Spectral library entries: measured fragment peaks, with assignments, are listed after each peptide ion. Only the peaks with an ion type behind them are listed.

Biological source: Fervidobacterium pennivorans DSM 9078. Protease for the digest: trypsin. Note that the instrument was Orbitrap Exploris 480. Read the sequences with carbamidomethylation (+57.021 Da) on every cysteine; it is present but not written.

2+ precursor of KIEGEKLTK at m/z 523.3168
#1 129.102(100) <y1-H2O>
#2 130.087(9) <y1-NH3>
#3 147.113(18) <y1>
#4 214.192(3) <a2>
#5 224.175(3) <b2-H2O>
#6 225.160(2) <b2-NH3>
#7 230.152(3) <y2-H2O>
#8 240.135(2) <internal EK-H2O>
#9 242.187(5) <b2>
#10 248.161(10) <y2>
#11 258.146(2) <internal EK>
#12 316.116(2) <internal EGE>
#13 353.219(2) <b3-H2O>
#14 361.246(4) <y3>
#15 371.231(3) <b3>
#16 428.249(3) <b4>
#17 429.201(2) <internal IEGE>
#18 444.209(3) <internal EGEK>
#19 459.269(3) <y8++>
#20 489.344(4) <y4>
#21 514.317(6) <p-H2O++>
#22 514.806(14) <p-NH3++>
#23 539.284(5) <b5-H2O>
#24 557.291(7) <b5>
#25 675.404(10) <y6>
#26 685.380(3) <b6>
#27 780.463(3) <b7-H2O>
#28 786.436(12) <y7-H2O>
#29 798.465(4) <b7>
#30 804.446(41) <y7>
#31 881.519(2) <b8-H2O>
#32 899.520(6) <b8>
#33 917.531(29) <y8>
Reliability: 0.99

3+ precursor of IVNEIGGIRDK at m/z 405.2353
#1 129.102(26) <y1-H2O>
#2 130.086(6) <y1-NH3>
#3 147.113(20) <y1>
#4 185.165(65) <a2>
#5 213.160(14) <b2>
#6 310.176(31) <b3-NH3>
#7 323.187(6) <y6++>
#8 343.159(16) <internal VNE>
#9 357.177(9) <internal NEI>
#10 379.729(9) <y7++>
#11 435.246(10) <y8-H2O++>
#12 444.253(6) <y8++>
#13 492.763(7) <y9-NH3++>
#14 501.273(15) <y9++>
#15 550.804(6) <y10++>
#16 588.350(13) <y5>
#17 608.341(26) <b6-H2O>
#18 645.367(100) <y6>
#19 758.451(53) <y7>
#20 887.495(20) <y8>
#21 1001.540(7) <y9>
Reliability: 0.99

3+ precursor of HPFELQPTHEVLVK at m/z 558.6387
#1 120.081(48) <imm F>
#2 129.102(100) <y1-H2O>
#3 130.086(69) <y1-NH3>
#4 147.113(84) <y1>
#5 217.134(33) <internal PF-CO>
#6 235.119(74) <b2>
#7 245.129(23) <internal PF>
#8 246.181(21) <y2>
#9 277.118(17) <internal FE>
#10 362.721(11) <y6++>
#11 364.176(20) <b3-H2O>
#12 374.171(31) <internal PFE>
#13 461.772(14) <y8++>
#14 465.207(15) <internal PTHE>
#15 479.261(10) <internal HEVL>
#16 487.256(14) <internal PFEL>
#17 493.219(10) <b4-H2O>
#18 511.230(24) <b4>
#19 535.263(11) <b9-H2O++>
#20 564.277(26) <internal PTHEV>
#21 599.785(32) <b10-H2O++>
#22 606.301(14) <b5-H2O>
#23 608.790(34) <b10++>
#24 615.312(10) <internal PFELQ>
#25 624.315(29) <b5>
#26 649.319(23) <b11-H2O++>
#27 658.324(18) <b11++>
#28 677.362(26) <internal PTHEVL>
#29 724.436(26) <y6>
#30 734.362(19) <b6-H2O>
#31 752.371(23) <b6>
#32 825.480(12) <y7>
#33 922.536(66) <y8>
Reliability: 0.99

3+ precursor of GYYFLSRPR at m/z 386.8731
#1 120.081(33) <imm F>
#2 136.076(100) <imm Y>
#3 158.092(8) <y1-NH3>
#4 175.119(38) <y1>
#5 193.097(54) <a2>
#6 221.092(3) <b2>
#7 233.165(19) <internal FL-CO>
#8 261.161(5) <internal FL>
#9 272.171(6) <y2>
#10 283.144(14) <internal YF-CO>
#11 311.138(5) <internal YF>
#12 314.698(7) <y5++>
#13 469.764(62) <y7++>
#14 498.279(7) <y4-NH3>
#15 515.313(4) <y4>
#16 611.365(9) <y5-NH3>
#17 628.397(11) <y5>
#18 758.425(5) <y6-NH3>
#19 775.462(3) <y6>
Reliability: 0.99